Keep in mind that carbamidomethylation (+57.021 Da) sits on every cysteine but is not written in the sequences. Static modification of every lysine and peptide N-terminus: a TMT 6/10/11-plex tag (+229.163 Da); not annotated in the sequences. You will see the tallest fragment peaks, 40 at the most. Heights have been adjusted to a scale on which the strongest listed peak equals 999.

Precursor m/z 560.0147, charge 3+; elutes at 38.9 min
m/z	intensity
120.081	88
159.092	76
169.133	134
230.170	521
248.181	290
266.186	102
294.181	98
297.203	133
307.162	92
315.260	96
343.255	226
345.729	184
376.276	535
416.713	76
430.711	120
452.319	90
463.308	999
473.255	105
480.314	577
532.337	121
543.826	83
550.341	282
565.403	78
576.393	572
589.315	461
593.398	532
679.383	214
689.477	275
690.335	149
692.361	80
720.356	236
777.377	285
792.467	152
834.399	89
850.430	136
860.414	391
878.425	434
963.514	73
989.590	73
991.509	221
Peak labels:
376.276	y1 +K
463.308	y2 +S
550.341	y3 +S
679.383	y4 +E
792.467	y5 +L
343.255	b1 +L
480.314	b2 +H
593.398	b3 +L
297.203	b3^2
345.729	b4^2 +P
315.260	a1
452.319	a2
565.403	a3
294.181	int PPV
230.170	whole tag
Hits: {"LHLPPVLESSK": "confident, 99%"}
Mods: only the fixed ones
Formula: C72[13C]8H134N16[15N]2O20
Theoretical neutral mass: 1677.0231 Da
Mass error: -0.5 ppm
Cleavages seen: 9 of 10
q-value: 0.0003
Order not shown by the fragments: P5-V6

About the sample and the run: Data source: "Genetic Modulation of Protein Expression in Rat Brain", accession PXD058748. Taxon: Rattus norvegicus. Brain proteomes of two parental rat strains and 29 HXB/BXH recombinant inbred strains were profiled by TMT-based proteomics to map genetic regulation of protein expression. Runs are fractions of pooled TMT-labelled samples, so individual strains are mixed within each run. Experimental condition: material: whole brain. Digestion protease: trypsin. The peptide ions were fragmented by HCD; the mass spectrometer was Orbitrap Fusion.